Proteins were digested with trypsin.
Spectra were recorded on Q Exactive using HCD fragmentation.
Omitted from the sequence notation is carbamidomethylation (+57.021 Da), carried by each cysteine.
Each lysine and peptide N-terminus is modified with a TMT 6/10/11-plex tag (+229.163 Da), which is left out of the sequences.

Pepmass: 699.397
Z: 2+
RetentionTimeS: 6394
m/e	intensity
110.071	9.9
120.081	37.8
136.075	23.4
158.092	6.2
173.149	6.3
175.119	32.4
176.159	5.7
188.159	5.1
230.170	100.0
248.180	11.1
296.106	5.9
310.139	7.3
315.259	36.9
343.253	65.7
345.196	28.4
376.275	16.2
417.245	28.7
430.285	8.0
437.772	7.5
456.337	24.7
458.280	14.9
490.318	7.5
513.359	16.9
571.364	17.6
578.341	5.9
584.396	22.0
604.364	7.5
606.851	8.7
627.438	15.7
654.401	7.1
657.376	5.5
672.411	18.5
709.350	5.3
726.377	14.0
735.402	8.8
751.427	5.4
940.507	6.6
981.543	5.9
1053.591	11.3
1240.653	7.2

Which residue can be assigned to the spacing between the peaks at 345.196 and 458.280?
The gap amounts to 113.084; the matching residue is leucine or isoleucine (L/I) at residue mass 113.084.

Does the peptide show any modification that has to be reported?
The answer is no.

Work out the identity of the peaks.
ion	m/z
y1-NH3	158.092
y1	175.119
whole tag	230.170
PPD internal	310.139
b1	345.196
y3	417.245
a2	430.285
b2	458.280
b3	571.364
b4-H2O	654.401
b4	672.411
y6-NH3	709.350
y6	726.377
y8	940.507
b7	981.543
y9	1053.591

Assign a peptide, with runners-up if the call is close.
- DILTPPDLER, 99%

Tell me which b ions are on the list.
b1, b2, b3, b4 and b7.

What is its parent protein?
Pyridine nucleotide-disulfide oxidoreductase domain-containing protein 2 (Pyroxd2, Q3U4I7), residues 502 to 511.